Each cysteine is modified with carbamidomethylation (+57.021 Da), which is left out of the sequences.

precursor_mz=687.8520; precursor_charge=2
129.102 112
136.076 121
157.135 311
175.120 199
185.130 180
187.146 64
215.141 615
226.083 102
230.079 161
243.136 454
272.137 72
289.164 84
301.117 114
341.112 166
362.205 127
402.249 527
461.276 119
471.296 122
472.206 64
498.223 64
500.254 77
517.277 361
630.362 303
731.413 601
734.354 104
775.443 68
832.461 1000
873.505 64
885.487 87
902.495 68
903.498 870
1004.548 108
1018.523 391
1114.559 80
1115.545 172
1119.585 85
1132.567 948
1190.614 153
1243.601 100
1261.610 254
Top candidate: IENDATTLDLNR (confident, 99%)
Modifications: none
Bond coverage: 11 of 11
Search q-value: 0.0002
Observed mass: 1373.689 Da
Order taken from the database: none
Identified fragments: 175.12 is y(1)+ | 289.16 is y(2)+ | 402.25 is y(3)+ | 517.28 is y(4)+ | 630.36 is y(5)+ | 731.41 is y(6)+ | 832.46 is y(7)+ | 903.50 is y(8)+ | 1018.52 is y(9)+ | 1132.57 is y(10)+ | 1261.61 is y(11)+ | 243.14 is b(2)+ | 472.21 is b(4)+ | 272.14 is y(2)-NH3+ | 500.25 is y(4)-NH3+ | 885.49 is y(8)-H2O+ | 1114.56 is y(10)-H2O+ | 1115.55 is y(10)-NH3+ | 1243.60 is y(11)-H2O+ | 215.14 is a(2)+ | 230.08 is internal ND | 301.12 is internal NDA

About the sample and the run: The protease used was trypsin. Note that the data were acquired on Orbitrap Fusion Lumos with HCD fragmentation.